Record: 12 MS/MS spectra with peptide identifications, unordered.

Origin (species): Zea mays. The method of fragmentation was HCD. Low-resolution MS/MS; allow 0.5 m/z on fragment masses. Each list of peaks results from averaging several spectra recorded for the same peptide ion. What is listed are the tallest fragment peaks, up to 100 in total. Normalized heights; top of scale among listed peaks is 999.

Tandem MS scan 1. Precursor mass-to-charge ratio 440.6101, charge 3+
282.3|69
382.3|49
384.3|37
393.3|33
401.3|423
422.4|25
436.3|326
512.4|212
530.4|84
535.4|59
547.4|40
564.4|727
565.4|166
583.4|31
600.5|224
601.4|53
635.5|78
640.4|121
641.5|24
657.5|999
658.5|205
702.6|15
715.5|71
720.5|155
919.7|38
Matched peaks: y3 at 401.3, y5 at 600.5, y6 at 657.5, b6 at 564.4, b8 at 720.5, b10 at 919.7, y3-17 at 384.3, y4-17 at 512.4, y5-17 at 583.4, y6-17 at 640.4, b6-17 at 547.4, b8-18 at 702.6, b6 13C at 565.4, y5 13C at 601.4, y6-17 13C at 641.5, y6 13C at 658.5
Peptide call: KPGPLAVGAQILR (0.90)

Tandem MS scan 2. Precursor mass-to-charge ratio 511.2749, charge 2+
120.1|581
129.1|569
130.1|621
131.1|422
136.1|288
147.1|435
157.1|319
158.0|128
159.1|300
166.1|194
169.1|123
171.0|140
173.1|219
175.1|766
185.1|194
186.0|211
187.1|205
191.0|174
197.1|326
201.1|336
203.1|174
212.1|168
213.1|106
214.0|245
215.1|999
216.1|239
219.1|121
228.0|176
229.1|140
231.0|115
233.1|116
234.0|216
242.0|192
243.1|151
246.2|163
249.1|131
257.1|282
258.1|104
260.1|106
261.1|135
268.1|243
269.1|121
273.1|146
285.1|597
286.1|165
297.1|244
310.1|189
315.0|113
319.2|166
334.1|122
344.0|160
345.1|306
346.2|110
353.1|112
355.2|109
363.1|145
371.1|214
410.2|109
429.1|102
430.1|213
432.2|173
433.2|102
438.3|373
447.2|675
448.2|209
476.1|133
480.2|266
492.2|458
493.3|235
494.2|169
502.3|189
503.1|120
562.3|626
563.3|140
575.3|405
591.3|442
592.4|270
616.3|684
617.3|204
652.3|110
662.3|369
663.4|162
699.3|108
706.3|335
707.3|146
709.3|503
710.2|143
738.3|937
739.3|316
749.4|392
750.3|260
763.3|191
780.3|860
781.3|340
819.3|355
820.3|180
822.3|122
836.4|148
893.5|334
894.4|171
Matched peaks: y1 at 175.1, y2 at 246.2, y3 at 345.1, y4 at 492.2, y5 at 591.3, y6 at 662.3, y7 at 749.4, y8 at 836.4, y9 at 893.5, y9(2+) at 447.2, b2 at 129.1, b3 at 186.0, b4 at 273.1, y1-18 at 157.1, y2-18 at 228.0, precursor-18(2+) at 502.3, immonium F at 120.1, y6 13C at 663.4, y9 13C at 894.4
Peptide call: GAGSSAVFVAR (0.99)

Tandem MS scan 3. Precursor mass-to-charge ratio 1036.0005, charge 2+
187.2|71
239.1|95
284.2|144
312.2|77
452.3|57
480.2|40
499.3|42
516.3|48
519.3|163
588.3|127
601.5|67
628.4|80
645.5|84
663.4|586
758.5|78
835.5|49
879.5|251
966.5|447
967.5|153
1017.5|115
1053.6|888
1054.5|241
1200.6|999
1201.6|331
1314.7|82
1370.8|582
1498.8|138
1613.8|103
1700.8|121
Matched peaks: y5 at 519.3, y7 at 663.4, y9 at 879.5, y10 at 966.5, y11 at 1053.6, y12 at 1200.6, y14 at 1370.8, y15 at 1498.8, y16 at 1613.8, y17 at 1700.8, b3 at 284.2, b8 at 758.5, y6-18 at 588.3, y7-18 at 645.5, y10 13C at 967.5, y11 13C at 1054.5, y12 13C at 1201.6
Peptide call: GLLSSDQGLFSSTDGSAATTR (0.99)

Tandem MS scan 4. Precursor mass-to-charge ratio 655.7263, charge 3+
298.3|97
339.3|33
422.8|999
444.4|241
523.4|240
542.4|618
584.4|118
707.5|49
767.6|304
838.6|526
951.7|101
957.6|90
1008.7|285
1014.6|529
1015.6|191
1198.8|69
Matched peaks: y4 at 444.4, y7 at 767.6, y8 at 838.6, y9 at 951.7, y10 at 1008.7, b7(2+) at 422.8, b8 at 957.6, b9 at 1014.6, b9(3+) at 339.3, b11 at 1198.8, y5-18 at 523.4, b5-18 at 584.4, b9 13C at 1015.6
Peptide call: HLHTINQLGIALIPPVTK (0.90)

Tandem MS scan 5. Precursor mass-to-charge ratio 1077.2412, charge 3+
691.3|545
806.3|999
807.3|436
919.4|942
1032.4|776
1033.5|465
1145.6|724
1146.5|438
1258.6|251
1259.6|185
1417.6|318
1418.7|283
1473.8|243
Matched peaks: y6 at 691.3, y7 at 806.3, y8 at 919.4, y9 at 1032.4, y10 at 1145.6, y11 at 1258.6, y13 at 1473.8, b14 at 1417.6, y7 13C at 807.3, y9 13C at 1033.5, y10 13C at 1146.5, y11 13C at 1259.6, b14 13C at 1418.7
Peptide call: IVFLGSPVDDTSADLIISQLLLLDAEDQTK (0.90)

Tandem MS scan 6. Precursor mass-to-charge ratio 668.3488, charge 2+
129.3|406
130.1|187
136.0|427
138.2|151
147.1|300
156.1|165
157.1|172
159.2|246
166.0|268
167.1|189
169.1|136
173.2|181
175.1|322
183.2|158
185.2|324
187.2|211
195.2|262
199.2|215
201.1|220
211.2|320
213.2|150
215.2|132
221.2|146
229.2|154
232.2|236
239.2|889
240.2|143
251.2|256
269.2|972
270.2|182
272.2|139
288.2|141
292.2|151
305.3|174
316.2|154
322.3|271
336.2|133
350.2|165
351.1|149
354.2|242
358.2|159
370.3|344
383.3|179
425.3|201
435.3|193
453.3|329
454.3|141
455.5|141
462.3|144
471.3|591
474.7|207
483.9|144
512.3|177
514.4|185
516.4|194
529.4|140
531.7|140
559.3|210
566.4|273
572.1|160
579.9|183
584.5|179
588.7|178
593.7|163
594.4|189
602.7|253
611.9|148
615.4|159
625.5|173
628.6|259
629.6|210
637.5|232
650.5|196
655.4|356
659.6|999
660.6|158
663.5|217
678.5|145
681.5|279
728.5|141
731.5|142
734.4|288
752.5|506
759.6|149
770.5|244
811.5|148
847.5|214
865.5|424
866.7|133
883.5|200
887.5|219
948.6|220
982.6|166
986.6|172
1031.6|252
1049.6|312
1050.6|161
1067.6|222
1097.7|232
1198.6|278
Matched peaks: y2 at 269.2, y3 at 370.3, y4 at 471.3, y5 at 584.5, y6 at 655.4, y7 at 770.5, y8 at 883.5, y9 at 982.6, y10 at 1097.7, y11 at 1198.6, b2 at 239.2, b3 at 354.2, b4 at 453.3, b6 at 681.5, b7 at 752.5, b8 at 865.5, b10 at 1067.6, y2-18 at 251.2, b2-18 at 221.2, b3-18 at 336.2, b4-18 at 435.3, b7-18 at 734.4, b8-18 at 847.5, b10-18 at 1049.6, a2 at 211.2, a4 at 425.3, b5 or y5-18 at 566.4, precursor-18(2+) at 659.6, b8 13C at 866.7, b10-18 13C at 1050.6
Peptide call: HTDVIDAITTHL (0.99)

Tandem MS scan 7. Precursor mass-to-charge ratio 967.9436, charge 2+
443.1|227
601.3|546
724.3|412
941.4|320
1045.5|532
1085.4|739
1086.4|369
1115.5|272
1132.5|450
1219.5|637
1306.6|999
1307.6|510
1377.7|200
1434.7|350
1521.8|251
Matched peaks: y5 at 601.3, y9 at 1045.5, y10 at 1132.5, y12 at 1306.6, y13 at 1377.7, y14 at 1434.7, y15 at 1521.8, y10-17 at 1115.5, y11 or b13 at 1219.5, y12 13C at 1307.6
Peptide call: GNQNSGASSSSQNDNVIQK (0.90)

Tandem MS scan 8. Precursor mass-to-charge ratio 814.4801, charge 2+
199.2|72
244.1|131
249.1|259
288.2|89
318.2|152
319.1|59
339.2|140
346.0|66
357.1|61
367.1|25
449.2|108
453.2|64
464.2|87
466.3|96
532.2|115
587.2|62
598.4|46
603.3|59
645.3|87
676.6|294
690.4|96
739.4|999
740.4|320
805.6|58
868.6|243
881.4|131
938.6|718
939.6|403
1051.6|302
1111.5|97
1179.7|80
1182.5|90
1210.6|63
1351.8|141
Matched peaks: y2 at 288.2, y7 at 739.4, y9 at 938.6, y10 at 1051.6, y11 at 1179.7, y13 at 1351.8, y13(2+) at 676.6, b4 at 449.2, b6 at 690.4, b12-17 at 1210.6, a2 at 249.1, precursor-18(2+) at 805.6, y7 13C at 740.4, y9 13C at 939.6
Peptide call: IYGDQLAKPGAIIIR (0.90)

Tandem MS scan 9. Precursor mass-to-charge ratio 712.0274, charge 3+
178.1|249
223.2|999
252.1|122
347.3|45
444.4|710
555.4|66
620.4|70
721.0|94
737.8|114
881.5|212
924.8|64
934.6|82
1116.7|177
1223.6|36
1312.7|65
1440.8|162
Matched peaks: y3 at 347.3, y4 at 444.4, y11 at 1116.7, b6 at 620.4, b8 at 881.5, y5-17 at 555.4, a2 at 223.2, b14-18(2+) or b14-17(2+) at 737.8
Peptide call: HISPANFNHTGTVDAQPISK (0.90)

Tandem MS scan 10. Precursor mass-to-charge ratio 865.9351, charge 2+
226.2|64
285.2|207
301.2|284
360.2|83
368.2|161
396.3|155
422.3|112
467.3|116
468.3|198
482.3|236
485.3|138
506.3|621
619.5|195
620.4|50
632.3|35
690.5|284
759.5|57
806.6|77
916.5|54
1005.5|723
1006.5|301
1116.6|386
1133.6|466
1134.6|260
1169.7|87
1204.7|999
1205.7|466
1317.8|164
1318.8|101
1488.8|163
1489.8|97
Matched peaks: y4 at 506.3, y5 at 619.5, y6 at 690.5, y9 at 1005.5, y10 at 1133.6, y11 at 1204.7, y12 at 1317.8, y14 at 1488.8, y8-18 at 916.5, y10-17 at 1116.6, b2-17 at 226.2, b4-18 at 396.3, y5 13C at 620.4, y9 13C at 1006.5, y10 13C at 1134.6, y11 13C at 1205.7, y12 13C at 1318.8, y14 13C at 1489.8
Peptide call: IEGNLAQAEDAIMLDK (0.99)

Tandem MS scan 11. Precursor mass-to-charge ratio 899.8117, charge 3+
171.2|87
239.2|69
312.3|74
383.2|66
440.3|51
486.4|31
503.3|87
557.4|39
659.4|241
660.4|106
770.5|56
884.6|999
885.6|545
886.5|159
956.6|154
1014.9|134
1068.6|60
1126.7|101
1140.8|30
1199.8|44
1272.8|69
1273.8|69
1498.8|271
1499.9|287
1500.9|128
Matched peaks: y4 at 503.3, y6 at 659.4, y8 at 884.6, y10 at 1068.6, y12 at 1272.8, y14 at 1498.8, y19(2+) at 1014.9, b2 at 171.2, b4 at 383.2, b6 at 557.4, b12 at 1199.8, y7-17 at 770.5, y6 13C at 660.4, y8 13C at 885.6, y12 13C at 1273.8, y14 13C at 1499.9
Peptide call: GLIVSSLENGTKPEFGLAPQGVEQAR (0.90)

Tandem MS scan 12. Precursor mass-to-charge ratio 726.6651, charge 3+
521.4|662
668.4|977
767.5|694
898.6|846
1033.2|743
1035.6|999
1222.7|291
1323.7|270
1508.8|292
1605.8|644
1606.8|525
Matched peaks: y5 at 521.4, y6 at 668.4, y7 at 767.5, y8 at 898.6, y9 at 1035.6, y13 at 1508.8, y14 at 1605.8, y19(2+) at 1033.2, y14 13C at 1606.8
Peptide call: ITGDDAPGETWHMVFSTEGK (0.90)